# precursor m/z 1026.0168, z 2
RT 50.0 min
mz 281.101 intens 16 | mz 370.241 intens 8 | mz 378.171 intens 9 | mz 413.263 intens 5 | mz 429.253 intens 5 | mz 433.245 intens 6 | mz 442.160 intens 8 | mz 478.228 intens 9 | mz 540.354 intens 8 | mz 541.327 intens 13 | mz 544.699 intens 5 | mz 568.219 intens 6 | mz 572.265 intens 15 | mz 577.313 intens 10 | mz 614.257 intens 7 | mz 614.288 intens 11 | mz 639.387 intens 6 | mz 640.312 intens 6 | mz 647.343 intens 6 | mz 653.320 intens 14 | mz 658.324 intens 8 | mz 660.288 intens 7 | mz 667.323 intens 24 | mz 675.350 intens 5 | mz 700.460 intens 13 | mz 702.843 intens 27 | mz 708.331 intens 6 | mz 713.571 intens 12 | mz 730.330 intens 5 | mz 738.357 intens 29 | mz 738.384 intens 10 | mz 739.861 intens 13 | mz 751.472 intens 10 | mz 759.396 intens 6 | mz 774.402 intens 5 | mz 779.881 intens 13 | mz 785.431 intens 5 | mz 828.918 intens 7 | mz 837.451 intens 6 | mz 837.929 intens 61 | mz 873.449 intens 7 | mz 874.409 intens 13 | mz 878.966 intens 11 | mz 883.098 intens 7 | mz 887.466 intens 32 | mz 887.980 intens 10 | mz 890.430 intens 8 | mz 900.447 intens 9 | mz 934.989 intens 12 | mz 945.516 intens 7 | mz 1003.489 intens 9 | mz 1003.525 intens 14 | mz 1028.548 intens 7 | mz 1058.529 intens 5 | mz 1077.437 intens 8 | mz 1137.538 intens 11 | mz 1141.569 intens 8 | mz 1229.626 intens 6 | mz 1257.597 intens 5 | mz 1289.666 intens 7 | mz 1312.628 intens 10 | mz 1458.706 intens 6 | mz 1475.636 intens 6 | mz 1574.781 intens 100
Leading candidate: FITAGNASQLSDGAAAVVVME - 0.90
PTMs: none; Chemical formula: C88H143N23O31S; Monoisotopic mass: 2050.0041 Da; Mass error: +7.3 ppm; From protein: acetyl-CoA C-acyltransferase (CCNA_03575, A0A0H3CFB3); Residues: 243-263; Precursor neutral mass: 2050.019 Da; Peptide ends: one end was not made by the enzyme
Ion assignments:
mz 281.101 intens 16 = ? | mz 370.241 intens 8 = ? | mz 378.171 intens 9 = y(3) | mz 413.263 intens 5 = ? | mz 429.253 intens 5 = int(VVVM) | mz 433.245 intens 6 = b(4) | mz 442.160 intens 8 = ? | mz 478.228 intens 9 = ? | mz 540.354 intens 8 = ? | mz 541.327 intens 13 = ? | mz 544.699 intens 5 = ? | mz 568.219 intens 6 = ? | mz 572.265 intens 15 = ? | mz 577.313 intens 10 = ? | mz 614.257 intens 7 = ? | mz 614.288 intens 11 = ? | mz 639.387 intens 6 = ? | mz 640.312 intens 6 = ? | mz 647.343 intens 6 = y(6) | mz 653.320 intens 14 = ? | mz 658.324 intens 8 = b(7)-NH3 | mz 660.288 intens 7 = ? | mz 667.323 intens 24 = ? | mz 675.350 intens 5 = b(7) | mz 700.460 intens 13 = ? | mz 702.843 intens 27 = ? | mz 708.331 intens 6 = ? | mz 713.571 intens 12 = ? | mz 730.330 intens 5 = ? | mz 738.357 intens 29 = ? | mz 738.384 intens 10 = ? | mz 739.861 intens 13 = ? | mz 751.472 intens 10 = ? | mz 759.396 intens 6 = ? | mz 774.402 intens 5 = ? | mz 779.881 intens 13 = ? | mz 785.431 intens 5 = ? | mz 828.918 intens 7 = ? | mz 837.451 intens 6 = ? | mz 837.929 intens 61 = ? | mz 873.449 intens 7 = ? | mz 874.409 intens 13 = ? | mz 878.966 intens 11 = ? | mz 883.098 intens 7 = ? | mz 887.466 intens 32 = ? | mz 887.980 intens 10 = ? | mz 890.430 intens 8 = b(9) | mz 900.447 intens 9 = ? | mz 934.989 intens 12 = ? | mz 945.516 intens 7 = ? | mz 1003.489 intens 9 = ? | mz 1003.525 intens 14 = b(10) | mz 1028.548 intens 7 = ? | mz 1058.529 intens 5 = ? | mz 1077.437 intens 8 = ? | mz 1137.538 intens 11 = ? | mz 1141.569 intens 8 = ? | mz 1229.626 intens 6 = ? | mz 1257.597 intens 5 = ? | mz 1289.666 intens 7 = ? | mz 1312.628 intens 10 = ? | mz 1458.706 intens 6 = b(16)-NH3 | mz 1475.636 intens 6 = ? | mz 1574.781 intens 100 = b(17)

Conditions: Species of origin: Caulobacter vibrioides NA1000. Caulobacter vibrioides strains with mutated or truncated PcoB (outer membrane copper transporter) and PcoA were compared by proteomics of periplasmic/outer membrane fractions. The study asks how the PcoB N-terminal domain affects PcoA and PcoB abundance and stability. Conditions of this sample: strain: NA1000; medium: PYE. Proteins were subjected to digestion with trypsin. The experiment used timsTOF Pro as its mass spectrometer.